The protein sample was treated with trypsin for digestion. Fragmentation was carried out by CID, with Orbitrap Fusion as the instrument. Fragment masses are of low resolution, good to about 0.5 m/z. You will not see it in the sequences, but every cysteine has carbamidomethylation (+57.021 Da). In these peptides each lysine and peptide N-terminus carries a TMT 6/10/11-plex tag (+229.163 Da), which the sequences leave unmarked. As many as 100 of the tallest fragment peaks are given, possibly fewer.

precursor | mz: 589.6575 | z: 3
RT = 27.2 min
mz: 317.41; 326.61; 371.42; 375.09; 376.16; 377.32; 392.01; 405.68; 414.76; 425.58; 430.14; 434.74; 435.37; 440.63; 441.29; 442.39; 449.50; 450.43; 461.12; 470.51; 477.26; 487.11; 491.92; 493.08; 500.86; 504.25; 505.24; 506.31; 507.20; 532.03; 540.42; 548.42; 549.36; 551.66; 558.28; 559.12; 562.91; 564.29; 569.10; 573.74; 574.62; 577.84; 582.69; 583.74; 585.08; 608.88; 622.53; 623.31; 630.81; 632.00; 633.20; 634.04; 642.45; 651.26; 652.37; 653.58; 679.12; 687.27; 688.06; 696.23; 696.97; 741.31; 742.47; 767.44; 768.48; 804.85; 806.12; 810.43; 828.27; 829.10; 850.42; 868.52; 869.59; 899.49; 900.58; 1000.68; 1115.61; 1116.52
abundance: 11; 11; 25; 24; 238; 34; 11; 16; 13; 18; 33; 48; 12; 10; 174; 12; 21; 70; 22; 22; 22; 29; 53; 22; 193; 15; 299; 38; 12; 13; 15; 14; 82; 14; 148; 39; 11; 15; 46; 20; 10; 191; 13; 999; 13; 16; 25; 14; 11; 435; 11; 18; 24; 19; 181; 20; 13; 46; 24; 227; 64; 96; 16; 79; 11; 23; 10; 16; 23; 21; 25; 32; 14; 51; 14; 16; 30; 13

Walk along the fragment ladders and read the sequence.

Precursor: m/z 589.6575; charge: 3+; neutral mass: 1765.951 Da.

Start at 19.018 (water plus a proton) and follow the y series from the C-terminus:
y1 376.16: +357.14 = K(+229.16)
y2 505.24: +129.08 = E
y3 652.37: +147.13 = F
y4 767.44: +115.07 = D
y5 868.52: +101.08 = T
From the last y ion to the intact peptide (MH+): 898.44 = a stretch of undetermined residues

With a proton (1.007) as the starting point, the b ladder from the N-terminus reads:
b2 430.14: +429.13 = a gap that could be A + E, or L/I + S, or T + V, after taking off the terminal +229.16
b4 642.45: +212.31 = a gap that could be D + P, or L/I + V
b5 741.31: +98.86 = V
b6 828.27: +86.96 = S
b7 899.49: +71.22 = A
b9 1115.61: +216.12 = a gap that could be D + T, or E + S
Subtract the last b ion from the whole peptide (MH+, less water): 633.34 = a stretch of undetermined residues

Partial sequence: [gap 429.13][gap 212.31]VSATDFEK.

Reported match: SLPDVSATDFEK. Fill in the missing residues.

(tmt)-SL accounts for the 429.13 gap (calc. 429.279).
PD accounts for the 212.31 gap (calc. 212.080).
Calculated mass 1765.950 Da; observed 1765.951 Da.

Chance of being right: 99%
Labelled peaks: [(376.16, "y1 +K"), (505.24, "y2 +E"), (652.37, "y3 +F"), (767.44, "y4 +D"), (868.52, "y5 +T"), (434.74, "y5++"), (430.14, "b2 +SL"), (642.45, "b4 +PD"), (741.31, "b5 +V"), (828.27, "b6 +S"), (899.49, "b7 +A"), (450.43, "b7++"), (500.86, "b8++ +T"), (1115.61, "b9 +D"), (558.28, "b9++"), (632.00, "b10++ +F"), (696.23, "b11++ +E"), (850.42, "y5-H2O"), (441.29, "b7-H2O++"), (549.36, "b9-H2O++"), (583.74, "parent-H2O+++"), (377.32, "y1 isotope"), (506.31, "y2 isotope"), (742.47, "b5 isotope"), (768.48, "y4 isotope"), (869.59, "y5 isotope"), (900.58, "b7 isotope"), (1116.52, "b9 isotope")]